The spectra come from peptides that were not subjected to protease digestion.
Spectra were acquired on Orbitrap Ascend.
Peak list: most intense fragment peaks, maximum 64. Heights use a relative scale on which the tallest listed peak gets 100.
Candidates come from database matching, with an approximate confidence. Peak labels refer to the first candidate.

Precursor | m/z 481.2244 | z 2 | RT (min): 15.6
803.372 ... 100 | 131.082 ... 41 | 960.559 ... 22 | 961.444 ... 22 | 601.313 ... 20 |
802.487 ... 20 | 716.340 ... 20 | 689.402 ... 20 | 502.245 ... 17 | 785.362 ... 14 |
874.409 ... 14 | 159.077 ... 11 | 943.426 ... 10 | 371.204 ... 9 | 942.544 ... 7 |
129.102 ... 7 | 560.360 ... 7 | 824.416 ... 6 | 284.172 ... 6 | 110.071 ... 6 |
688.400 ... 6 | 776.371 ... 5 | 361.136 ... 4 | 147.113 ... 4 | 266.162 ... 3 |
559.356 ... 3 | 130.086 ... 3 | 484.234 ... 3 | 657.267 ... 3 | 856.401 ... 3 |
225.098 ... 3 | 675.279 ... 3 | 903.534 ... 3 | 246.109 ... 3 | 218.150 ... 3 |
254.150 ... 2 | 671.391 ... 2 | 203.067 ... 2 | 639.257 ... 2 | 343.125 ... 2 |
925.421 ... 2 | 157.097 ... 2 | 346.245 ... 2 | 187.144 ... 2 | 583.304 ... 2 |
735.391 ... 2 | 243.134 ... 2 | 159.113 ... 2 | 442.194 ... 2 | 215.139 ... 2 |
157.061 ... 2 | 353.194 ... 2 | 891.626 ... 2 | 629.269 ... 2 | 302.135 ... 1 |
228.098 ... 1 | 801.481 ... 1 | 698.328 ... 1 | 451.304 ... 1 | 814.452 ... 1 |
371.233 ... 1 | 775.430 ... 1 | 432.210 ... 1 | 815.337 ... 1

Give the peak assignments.
y1 (147.113); y2 (284.172); y3 (371.204); y4 (502.245); y5 (601.313); y6 (716.340); y7 (803.372); y8 (874.409); b2 (159.077); b3 (246.109); b4 (361.136); b8 (815.337); y1-H2O (129.102); y1-NH3 (130.086); y2-H2O (266.162); y3-H2O (353.194); y4-H2O (484.234); y5-H2O (583.304); y6-H2O (698.328); y7-H2O (785.362); y8-H2O (856.401); b3-H2O (228.098); b4-H2O (343.125); b5-H2O (442.194); a2 (131.082); prec (961.444); int. SD (203.067); int. SH (225.098); int. SDV (302.135); Imm-H (110.071)

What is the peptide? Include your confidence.
1) SASDVMSHK	99%

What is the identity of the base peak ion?
The m/z 803.372 peak is y7, meaning the last 7 residues (SDVMSHK), charge 1+.

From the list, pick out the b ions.
b2, b3, b4 and b8.